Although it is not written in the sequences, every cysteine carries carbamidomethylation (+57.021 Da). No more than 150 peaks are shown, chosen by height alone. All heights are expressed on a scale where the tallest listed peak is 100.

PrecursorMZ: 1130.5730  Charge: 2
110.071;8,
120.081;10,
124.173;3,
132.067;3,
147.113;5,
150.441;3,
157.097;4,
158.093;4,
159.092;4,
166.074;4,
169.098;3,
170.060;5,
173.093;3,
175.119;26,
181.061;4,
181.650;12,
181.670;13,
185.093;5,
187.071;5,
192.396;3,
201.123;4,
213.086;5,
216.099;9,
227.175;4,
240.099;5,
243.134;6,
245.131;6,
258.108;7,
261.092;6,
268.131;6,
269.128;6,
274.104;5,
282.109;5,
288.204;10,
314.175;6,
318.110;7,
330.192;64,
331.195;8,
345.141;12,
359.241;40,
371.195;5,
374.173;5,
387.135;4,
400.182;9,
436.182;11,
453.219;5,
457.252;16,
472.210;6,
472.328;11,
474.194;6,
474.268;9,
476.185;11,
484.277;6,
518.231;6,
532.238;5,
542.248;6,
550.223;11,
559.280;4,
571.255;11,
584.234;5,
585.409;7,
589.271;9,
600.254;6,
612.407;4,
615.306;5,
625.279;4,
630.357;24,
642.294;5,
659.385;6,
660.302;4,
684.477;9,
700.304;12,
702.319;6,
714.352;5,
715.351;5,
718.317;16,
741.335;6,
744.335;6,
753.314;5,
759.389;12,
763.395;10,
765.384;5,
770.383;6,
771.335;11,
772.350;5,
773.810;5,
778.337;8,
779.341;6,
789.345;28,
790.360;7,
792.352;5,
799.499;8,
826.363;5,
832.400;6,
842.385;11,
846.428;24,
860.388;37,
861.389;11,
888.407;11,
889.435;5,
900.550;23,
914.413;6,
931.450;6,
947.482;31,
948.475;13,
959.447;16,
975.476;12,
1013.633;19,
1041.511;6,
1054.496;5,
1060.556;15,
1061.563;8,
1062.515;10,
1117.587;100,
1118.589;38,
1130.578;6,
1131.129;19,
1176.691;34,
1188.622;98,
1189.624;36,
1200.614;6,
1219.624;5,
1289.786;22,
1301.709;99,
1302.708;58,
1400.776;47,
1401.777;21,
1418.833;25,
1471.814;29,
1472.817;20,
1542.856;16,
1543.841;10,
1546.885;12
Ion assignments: 1117.587 [y11] | 1301.709 [y13] | 1188.622 [y12] | 1302.708 [y13 isotope] | 1400.776 [y14] | 359.241 [y3] | 1118.589 [y11 isotope] | 860.388 [b9] | 1189.624 [y12 isotope] | 947.482 [y9] | 1471.814 [y15] | 789.345 [b8] | 175.119 [y1] | 630.357 [y6] | 846.428 [y8] | 1401.777 [y14 isotope] | 1472.817 [y15 isotope] | 718.317 [b7] | 1542.856 [y16] | 959.447 [b10] | 1060.556 [y10] | 700.304 [b7-H2O] | 345.141 [b4] | 571.255 [b6-H2O] | 771.335 [b8-H2O] | 476.185 [b5] | 861.389 [b9 isotope] | 288.204 [y2] | 474.268 [y4] | 216.099 [b3] | 589.271 [b6] | 1061.563 [y10 isotope] | 318.110 [internal GEM] | 261.092 [internal EM] | 1130.578 [precursor(2+)] | 931.450 [a10] | 245.131 [internal ML] | 243.134 [internal LE] | 371.195 [internal EAAV] | 274.104 [internal SGE] | 187.071 [internal GE] | 374.173 [internal EML] | 157.097 [internal GV] | 158.093 [y1-NH3]
Proposed peptides:
1. ASGEMLEAAVIAGLTSEGVDALR (90%)
Modifications: none | Formula: C95H162N26O35S | Share of listed intensity explained: 57% | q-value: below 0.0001 | Protein: Phosphoglucosamine mutase (glmM, P9WN41) | Residues: 53-75
Probably co-isolated: LSSNNAQQELYLTDVIAILR [z=2] - 201.123 [b2] | 472.328 [y4] | 585.409 [y5] | 684.477 [y6] | 900.550 [y8] | 1013.633 [y9] | 1289.786 [y11] | 1418.833 [y12] | 1546.885 [y13]

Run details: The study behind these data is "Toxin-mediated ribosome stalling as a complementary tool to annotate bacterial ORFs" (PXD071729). The origin of the sample is Mycobacterium tuberculosis H37Rv. Peptides were generated by digestion with trypsin. The instrument in this experiment was Orbitrap Eclipse.